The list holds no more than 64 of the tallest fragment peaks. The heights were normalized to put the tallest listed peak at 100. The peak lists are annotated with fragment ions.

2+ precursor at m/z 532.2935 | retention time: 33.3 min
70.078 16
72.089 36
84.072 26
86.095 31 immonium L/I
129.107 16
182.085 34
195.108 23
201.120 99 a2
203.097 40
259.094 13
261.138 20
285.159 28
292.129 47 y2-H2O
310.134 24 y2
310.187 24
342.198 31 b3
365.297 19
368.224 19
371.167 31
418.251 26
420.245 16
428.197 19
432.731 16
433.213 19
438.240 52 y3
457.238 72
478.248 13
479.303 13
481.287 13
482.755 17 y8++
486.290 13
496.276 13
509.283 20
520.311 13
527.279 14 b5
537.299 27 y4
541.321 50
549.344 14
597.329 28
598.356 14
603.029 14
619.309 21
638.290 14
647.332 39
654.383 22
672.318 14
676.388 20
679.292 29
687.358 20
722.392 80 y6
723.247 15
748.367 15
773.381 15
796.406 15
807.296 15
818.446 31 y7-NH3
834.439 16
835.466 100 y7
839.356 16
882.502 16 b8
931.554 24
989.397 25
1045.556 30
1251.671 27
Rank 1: VELGQVKQY (very strong, 99%)
Mods: none | Molecular formula: C48H78N12O15 | Calculated mass: 1062.5710 Da | Intensity explained: 34% | Bond coverage: 7 of 8 | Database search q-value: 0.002 | Protein match: Ankyrin repeat domain-containing protein 26 (ANKRD26, Q9UPS8) | Organism: Homo sapiens

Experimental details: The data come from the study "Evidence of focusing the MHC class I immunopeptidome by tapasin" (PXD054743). Species: Homo sapiens. Proteolytic digestion was not part of the sample preparation. Acquired on TripleTOF 5600.